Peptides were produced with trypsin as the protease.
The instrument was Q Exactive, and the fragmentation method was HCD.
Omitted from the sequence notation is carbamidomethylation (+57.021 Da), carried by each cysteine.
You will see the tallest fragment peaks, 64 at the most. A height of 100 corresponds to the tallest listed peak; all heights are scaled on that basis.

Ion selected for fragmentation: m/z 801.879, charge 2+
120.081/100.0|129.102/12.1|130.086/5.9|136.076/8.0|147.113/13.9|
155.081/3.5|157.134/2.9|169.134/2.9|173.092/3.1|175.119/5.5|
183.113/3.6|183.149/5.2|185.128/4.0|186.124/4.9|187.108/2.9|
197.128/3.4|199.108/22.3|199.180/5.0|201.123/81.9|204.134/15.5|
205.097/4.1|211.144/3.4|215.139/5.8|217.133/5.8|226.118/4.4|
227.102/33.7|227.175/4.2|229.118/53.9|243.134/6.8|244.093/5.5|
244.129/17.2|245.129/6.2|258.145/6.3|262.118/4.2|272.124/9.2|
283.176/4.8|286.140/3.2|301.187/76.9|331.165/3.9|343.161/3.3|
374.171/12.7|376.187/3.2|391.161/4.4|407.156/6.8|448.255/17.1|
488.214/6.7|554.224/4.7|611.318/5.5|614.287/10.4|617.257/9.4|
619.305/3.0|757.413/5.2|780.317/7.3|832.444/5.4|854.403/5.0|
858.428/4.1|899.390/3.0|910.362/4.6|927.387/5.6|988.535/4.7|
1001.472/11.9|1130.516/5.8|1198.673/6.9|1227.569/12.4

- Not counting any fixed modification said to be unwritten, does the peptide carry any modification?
  No, none.

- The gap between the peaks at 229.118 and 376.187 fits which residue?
  The residue matching the gap of 147.069 is phenylalanine (F), residue mass 147.068.

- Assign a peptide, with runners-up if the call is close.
  DLFPEFNEYFPGK
Posterior probability: 0.99

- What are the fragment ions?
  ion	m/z
Imm-F	120.081
y1-H2O	129.102
y1-NH3	130.086
Imm-Y	136.076
y1	147.113
internal PG	155.081
y2-H2O	186.124
y2-NH3	187.108
internal PE-CO	199.108
a2	201.123
y2	204.134
internal FP-CO	217.133
internal PE	227.102
b2	229.118
internal NE	244.093
internal FP	245.129
internal FN	262.118
y3-H2O	283.176
y3	301.187
internal FPE	374.171
b3	376.187
internal EFN	391.161
internal NEY	407.156
y4	448.255
internal PEFN	488.214
internal FNEY	554.224
y5	611.318
y10++	614.287
internal PEFNE	617.257
internal PEFNEY	780.317
y7	854.403
y8	1001.472
y9	1130.516
y10	1227.569

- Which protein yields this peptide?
  Alpha-1,4 glucan phosphorylase (malP, B6EQ29), residues 450 to 462.

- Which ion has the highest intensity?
  Ion Imm-F is the peak at m/z 120.081: the immonium ion of phenylalanine.

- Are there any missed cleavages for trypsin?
  Missed cleavages: none.

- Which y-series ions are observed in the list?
  y1, y2, y3, y4, y5, y7, y8, y9 and y10.